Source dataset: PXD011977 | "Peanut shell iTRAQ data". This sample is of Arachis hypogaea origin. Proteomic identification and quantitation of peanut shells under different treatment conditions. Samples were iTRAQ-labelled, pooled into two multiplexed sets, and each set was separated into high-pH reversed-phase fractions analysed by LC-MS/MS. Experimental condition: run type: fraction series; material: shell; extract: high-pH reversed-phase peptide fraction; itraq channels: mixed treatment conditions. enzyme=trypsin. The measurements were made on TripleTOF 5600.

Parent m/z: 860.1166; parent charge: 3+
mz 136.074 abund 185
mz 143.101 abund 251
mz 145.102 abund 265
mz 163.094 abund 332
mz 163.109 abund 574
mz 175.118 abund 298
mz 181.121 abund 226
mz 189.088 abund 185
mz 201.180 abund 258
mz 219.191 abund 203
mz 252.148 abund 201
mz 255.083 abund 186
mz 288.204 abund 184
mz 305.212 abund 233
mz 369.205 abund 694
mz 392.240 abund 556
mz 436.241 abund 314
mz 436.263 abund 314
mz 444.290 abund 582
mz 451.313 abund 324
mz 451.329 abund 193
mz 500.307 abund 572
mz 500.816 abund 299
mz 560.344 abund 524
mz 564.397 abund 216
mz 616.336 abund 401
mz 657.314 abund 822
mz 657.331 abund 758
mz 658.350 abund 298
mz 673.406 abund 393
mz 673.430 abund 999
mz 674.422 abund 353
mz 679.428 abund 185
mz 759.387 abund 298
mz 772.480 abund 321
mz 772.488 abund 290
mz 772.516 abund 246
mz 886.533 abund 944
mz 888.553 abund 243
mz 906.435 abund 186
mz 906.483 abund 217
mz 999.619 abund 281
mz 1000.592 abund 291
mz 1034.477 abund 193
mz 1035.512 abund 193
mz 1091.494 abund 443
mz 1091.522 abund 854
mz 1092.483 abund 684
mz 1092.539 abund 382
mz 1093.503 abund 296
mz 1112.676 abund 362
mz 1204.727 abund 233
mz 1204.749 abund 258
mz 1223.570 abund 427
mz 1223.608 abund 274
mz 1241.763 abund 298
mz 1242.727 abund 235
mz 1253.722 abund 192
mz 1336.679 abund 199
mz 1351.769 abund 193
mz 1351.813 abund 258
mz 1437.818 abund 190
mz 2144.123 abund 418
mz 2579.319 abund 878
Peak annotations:
175.12,y1 +R
906.44,y7
1092.48,y9 +GE
392.24,b1 +[+304.2054]-S
560.34,b3 +PA
673.43,b4 +I
772.49,b5 +V
886.53,b6 +N
999.62,b7 +L
1112.68,b8 +L
1241.76,b9 +E
305.21,whole tag
Leading candidate: [+304.2054]-SPAIVNLLEIMGEFTPEQQ[+0.9840]R as its M+1 isotope
Probability correct: 0.45
Lower-ranked matches: [+304.2054]-SPAIVNLLEIMGEFTPEQ[+0.9840]QR as its M+1 isotope (confidence 0.30)